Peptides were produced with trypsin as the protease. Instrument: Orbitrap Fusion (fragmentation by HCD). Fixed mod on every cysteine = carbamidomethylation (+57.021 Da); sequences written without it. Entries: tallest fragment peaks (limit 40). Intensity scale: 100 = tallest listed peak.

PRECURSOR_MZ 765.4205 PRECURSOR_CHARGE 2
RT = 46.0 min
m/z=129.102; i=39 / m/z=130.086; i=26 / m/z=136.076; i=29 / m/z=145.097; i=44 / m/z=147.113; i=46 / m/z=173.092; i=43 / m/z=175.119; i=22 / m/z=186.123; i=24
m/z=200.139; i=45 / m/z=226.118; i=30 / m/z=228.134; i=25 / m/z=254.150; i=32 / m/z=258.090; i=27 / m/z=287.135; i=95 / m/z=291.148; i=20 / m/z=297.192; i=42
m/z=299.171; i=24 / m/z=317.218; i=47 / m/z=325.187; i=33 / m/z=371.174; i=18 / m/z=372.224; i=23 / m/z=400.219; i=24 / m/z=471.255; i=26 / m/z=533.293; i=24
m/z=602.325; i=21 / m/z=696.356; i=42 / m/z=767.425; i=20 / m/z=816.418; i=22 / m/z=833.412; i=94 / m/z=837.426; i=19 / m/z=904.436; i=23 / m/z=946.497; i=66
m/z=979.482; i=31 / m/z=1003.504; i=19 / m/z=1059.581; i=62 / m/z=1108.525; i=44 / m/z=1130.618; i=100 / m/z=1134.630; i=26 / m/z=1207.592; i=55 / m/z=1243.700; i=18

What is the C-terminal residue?
K = lysine.

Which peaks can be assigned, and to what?
1130.618 (y10), 287.135 (b3), 833.412 (y7), 946.497 (y8), 1059.581 (y9), 317.218 (y3), 147.113 (y1), 200.139 (NI-CO internal), 145.097 (a2), 173.092 (b2), 696.356 (y6), 129.102 (y1-H2O), 136.076 (Imm-Y), 130.086 (y1-NH3), 471.255 (b5), 228.134 (NI internal), 400.219 (b4), 533.293 (y5), 299.171 (ANI internal), 372.224 (a4), 1243.700 (y11)

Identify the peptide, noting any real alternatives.
- TANIALLHYTDGIK (confident)
Apparently also in the isolation window: APGVVEYVDANEIR [z=2] - 175.119 (y1), 226.118 (b3), 325.187 (b4), 602.325 (y5), 816.418 (y7), 979.482 (y8), 1108.525 (y9), 1207.592 (y10)